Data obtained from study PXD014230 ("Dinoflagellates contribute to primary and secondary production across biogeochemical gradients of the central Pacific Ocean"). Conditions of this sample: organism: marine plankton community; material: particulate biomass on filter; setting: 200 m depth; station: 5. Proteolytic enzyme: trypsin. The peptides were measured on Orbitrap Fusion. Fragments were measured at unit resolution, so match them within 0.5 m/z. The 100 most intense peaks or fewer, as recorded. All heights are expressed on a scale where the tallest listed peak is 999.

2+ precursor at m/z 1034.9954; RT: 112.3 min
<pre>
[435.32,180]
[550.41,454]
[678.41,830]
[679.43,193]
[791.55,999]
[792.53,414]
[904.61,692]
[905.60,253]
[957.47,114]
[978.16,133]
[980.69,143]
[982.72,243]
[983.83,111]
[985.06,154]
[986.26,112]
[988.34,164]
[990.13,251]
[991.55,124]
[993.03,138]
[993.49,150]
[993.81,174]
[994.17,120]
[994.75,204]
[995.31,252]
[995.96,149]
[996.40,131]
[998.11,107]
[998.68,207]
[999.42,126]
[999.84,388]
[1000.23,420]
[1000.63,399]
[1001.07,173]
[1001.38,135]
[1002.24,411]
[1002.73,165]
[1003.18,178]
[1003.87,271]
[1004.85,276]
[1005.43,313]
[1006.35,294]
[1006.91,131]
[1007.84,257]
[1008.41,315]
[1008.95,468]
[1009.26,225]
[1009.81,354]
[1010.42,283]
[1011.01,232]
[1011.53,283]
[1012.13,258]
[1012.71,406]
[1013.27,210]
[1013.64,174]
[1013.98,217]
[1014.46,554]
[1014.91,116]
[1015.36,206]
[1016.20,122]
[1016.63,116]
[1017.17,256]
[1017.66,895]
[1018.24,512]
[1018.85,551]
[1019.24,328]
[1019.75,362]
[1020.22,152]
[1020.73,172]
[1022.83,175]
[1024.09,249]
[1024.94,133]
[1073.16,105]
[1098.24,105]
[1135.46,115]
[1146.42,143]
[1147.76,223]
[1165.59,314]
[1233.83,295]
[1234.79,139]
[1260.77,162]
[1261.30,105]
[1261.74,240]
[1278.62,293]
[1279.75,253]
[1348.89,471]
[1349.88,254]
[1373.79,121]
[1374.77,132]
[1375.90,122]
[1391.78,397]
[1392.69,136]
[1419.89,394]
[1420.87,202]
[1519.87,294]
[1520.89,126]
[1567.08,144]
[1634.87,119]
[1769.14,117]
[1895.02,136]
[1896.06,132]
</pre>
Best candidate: NDASDFADSELLLQDFIR (very strong)
Chemical formula: C90H137N23O33 | Calculated monoisotopic mass: 2067.9749 Da | Mass error: +0.6 ppm | Share of listed intensity explained: 37% | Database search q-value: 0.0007 | Order not shown by the fragments: D2-F6, S9-E10, F16-I17
Fragment matches: 791.55 y6 | 1017.66 y8 | 678.41 y5 | 904.61 y7 | 1348.89 y11 | 550.41 y4 | 792.53 y6+i | 1391.78 b13 | 1419.89 y12 | 1165.59 b11 | 1233.83 y10 | 1519.87 b14 | 1278.62 b12 | 1349.88 y11+i | 905.60 y7+i | 1279.75 b12+i | 1420.87 y12+i | 679.43 y5+i | 435.32 y3 | 1234.79 y10+i | 1392.69 b13+i | 1895.02 b17 | 978.16 y17^2 | 1896.06 b17+i | 1374.77 b13-17 | 1520.89 b14+i | 1375.90 b13-17+i | 1373.79 b13-18 | 1634.87 b15